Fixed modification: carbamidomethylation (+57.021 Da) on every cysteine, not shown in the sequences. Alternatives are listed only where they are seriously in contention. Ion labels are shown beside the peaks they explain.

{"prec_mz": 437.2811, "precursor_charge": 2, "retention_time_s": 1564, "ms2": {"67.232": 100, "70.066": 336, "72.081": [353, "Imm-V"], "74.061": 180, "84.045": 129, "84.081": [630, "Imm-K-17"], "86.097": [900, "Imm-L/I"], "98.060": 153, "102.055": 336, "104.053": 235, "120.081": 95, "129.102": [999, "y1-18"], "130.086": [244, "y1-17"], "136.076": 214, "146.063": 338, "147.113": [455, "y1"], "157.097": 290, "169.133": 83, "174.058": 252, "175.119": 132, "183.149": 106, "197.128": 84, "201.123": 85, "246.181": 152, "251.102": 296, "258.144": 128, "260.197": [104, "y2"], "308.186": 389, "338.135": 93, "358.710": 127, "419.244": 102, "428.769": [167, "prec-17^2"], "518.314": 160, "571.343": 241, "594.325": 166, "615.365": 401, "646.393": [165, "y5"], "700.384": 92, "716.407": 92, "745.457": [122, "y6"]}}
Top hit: KVWSIIK (98%)
Explained intensity: 43%
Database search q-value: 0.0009
Protein's organism: Nezara viridula
Precursor neutral mass: 872.548 Da

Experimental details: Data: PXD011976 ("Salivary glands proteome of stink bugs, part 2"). The sample is from Nezara viridula. The sample: material: salivary glands; sex and stage: mature female; extract: soluble protein extract, trypsin digest. Peptides were produced with trypsin as the protease. Instrument for these spectra: Q Exactive Plus.